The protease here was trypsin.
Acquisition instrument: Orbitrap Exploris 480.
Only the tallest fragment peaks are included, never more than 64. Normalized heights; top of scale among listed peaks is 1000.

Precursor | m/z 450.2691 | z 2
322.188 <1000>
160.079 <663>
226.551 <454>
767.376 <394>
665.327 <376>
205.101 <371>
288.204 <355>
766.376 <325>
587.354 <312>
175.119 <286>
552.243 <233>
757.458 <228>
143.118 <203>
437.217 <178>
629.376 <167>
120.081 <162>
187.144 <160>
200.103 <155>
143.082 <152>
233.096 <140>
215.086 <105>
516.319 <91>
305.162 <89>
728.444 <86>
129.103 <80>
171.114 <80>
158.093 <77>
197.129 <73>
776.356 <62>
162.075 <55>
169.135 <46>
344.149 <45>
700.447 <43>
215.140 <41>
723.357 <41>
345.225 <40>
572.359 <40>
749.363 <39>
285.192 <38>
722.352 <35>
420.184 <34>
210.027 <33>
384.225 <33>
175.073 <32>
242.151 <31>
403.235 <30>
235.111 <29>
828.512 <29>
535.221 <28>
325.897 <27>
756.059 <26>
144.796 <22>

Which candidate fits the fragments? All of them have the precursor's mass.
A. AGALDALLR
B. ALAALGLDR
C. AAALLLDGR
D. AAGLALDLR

D, AAGLALDLR. b and y ions matched in the spectrum: 5 for A, 2 for B, 3 for C and 9 for D.

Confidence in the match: confident
Identified fragments:
* 288.204 = y2+
* 587.354 = y5+
* 175.119 = y1+
* 757.458 = y7+
* 200.103 = b3+
* 143.082 = b2+
* 516.319 = y4+
* 158.093 = y1-NH3+
* 384.225 = b5+
* 242.151 = AGL internal
* 403.235 = y3+